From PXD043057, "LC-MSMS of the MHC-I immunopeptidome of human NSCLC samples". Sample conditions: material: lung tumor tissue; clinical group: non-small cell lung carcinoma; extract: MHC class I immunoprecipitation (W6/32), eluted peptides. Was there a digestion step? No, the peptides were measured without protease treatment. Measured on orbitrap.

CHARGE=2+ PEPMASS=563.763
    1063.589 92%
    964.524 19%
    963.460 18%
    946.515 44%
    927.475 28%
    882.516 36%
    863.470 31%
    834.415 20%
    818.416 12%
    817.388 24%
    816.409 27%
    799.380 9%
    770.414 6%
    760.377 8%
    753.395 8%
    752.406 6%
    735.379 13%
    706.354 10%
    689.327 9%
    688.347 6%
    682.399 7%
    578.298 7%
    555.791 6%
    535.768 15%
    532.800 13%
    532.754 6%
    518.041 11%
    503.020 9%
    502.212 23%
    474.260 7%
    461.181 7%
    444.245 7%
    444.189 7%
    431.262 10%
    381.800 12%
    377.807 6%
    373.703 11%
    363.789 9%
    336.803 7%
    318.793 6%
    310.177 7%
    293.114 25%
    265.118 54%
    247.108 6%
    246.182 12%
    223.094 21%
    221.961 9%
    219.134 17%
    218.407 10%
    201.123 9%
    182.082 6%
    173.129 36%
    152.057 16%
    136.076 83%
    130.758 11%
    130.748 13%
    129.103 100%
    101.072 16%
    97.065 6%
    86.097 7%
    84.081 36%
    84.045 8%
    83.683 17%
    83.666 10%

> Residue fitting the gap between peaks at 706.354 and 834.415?
Observed 128.061, residue mass 128.059, matched to glutamine (Q).

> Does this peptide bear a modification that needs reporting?
Reportable modification: yes; oxidation on M5.

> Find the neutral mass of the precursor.
Take the m/z, subtract 1.00728, multiply what remains by 2, and you get 1125.511 Da.

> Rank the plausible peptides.
YEQQM(+15.99)GQKV (confident, 99%)

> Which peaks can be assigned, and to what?
y2+	246.18
y4+	431.26
y5+	578.30
y6+	706.35
y7+	834.42
y8+	963.46
b2+	293.11
y6-NH3+	689.33
y7-CH4SO+	770.41
y7-NH3+	817.39
a2+	265.12
internal QQM(+15.99)G	461.18
immonium E-H2O	84.05
immonium K-NH3	84.08
immonium Q	101.07
immonium Y	136.08

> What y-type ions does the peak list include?
y2, y4, y5, y6, y7 and y8.

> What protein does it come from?
Guanylate-binding protein 1 (GBP1, P32455), residues 335 to 343; number of other genes with the same peptide: 1.